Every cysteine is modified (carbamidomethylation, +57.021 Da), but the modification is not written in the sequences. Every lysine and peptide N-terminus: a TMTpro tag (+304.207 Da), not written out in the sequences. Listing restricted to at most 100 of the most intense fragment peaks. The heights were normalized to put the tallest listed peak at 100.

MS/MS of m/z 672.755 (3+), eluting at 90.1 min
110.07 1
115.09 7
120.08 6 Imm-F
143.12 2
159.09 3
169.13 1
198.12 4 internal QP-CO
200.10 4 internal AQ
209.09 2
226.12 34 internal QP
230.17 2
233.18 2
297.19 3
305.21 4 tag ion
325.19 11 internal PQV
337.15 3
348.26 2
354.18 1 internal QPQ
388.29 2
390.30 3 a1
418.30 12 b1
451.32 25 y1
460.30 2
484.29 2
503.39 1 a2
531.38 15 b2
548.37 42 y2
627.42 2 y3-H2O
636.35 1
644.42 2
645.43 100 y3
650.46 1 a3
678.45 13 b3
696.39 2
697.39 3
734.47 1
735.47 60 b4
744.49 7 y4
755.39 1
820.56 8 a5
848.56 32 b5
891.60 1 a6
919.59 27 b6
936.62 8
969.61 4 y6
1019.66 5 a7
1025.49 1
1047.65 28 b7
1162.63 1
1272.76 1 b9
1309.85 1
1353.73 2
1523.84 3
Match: LLFGIAQPQVPPK - firm
Modified residues: only the fixed ones
Molecular formula: C84[13C]14H160N18[15N]4O22
Backbone bonds with an ion: 11 of 12
Taxon: Rattus norvegicus
Observed mass: 2015.243 Da
Order not shown by the fragments: P8-Q9

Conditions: Organism of origin: Rattus norvegicus. Sample conditions: material: hippocampus; time: aged (70 weeks old at start); tmt mix: ethanol gavage and water gavage rats; fraction: 4. Cleavage enzyme: trypsin. What were the spectra measured on? Q Exactive HF.